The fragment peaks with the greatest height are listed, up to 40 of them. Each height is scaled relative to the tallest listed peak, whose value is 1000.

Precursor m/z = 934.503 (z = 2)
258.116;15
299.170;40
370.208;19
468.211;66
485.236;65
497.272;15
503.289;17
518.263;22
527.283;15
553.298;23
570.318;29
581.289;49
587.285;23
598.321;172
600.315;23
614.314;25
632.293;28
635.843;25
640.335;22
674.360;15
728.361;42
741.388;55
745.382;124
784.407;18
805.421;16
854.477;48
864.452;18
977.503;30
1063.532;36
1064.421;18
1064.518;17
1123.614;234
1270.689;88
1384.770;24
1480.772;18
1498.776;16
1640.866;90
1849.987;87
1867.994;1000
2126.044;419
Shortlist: {"NIAADLFPTALTHNEIK": "99%"}
Molecular formula: C84H134N22O26; Explained intensity: 72%; Bonds covered: 10 of 16; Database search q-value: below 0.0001; Protein match: GAF domain-containing protein (SAMN05444388_102503, A0A1M5JFY3); Taxon: Flavobacterium johnsoniae; Observed mass: 1866.991 Da; Residues whose order the peaks leave open: N1-I2, P8-A10, N14-K17
Labelled peaks:
258.116;15 (?)
299.170;40 (b3)
370.208;19 (b4)
468.211;66 (b5-NH3)
485.236;65 (b5)
497.272;15 (?)
503.289;17 (y4)
518.263;22 (?)
527.283;15 (?)
553.298;23 (y10-H2O^2)
570.318;29 (?)
581.289;49 (b6-NH3)
587.285;23 (?)
598.321;172 (b6)
600.315;23 (?)
614.314;25 (?)
632.293;28 (?)
635.843;25 (y11^2)
640.335;22 (y5)
674.360;15 (b13-H2O^2)
728.361;42 (b7-NH3)
741.388;55 (y6)
745.382;124 (b7)
784.407;18 (?)
805.421;16 (?)
854.477;48 (y7)
864.452;18 (?)
977.503;30 (?)
1063.532;36 (?)
1064.421;18 (?)
1064.518;17 (?)
1123.614;234 (y10)
1270.689;88 (y11)
1384.770;24 (?)
1480.772;18 (y13-H2O)
1498.776;16 (y13)
1640.866;90 (y15)
1849.987;87 (?)
1867.994;1000 (prec)
2126.044;419 (?)

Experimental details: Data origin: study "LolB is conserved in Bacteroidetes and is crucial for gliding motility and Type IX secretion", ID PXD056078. The sample originates from Flavobacterium johnsoniae. enzyme=trypsin. Tandem mass spectra were obtained on timsTOF Pro.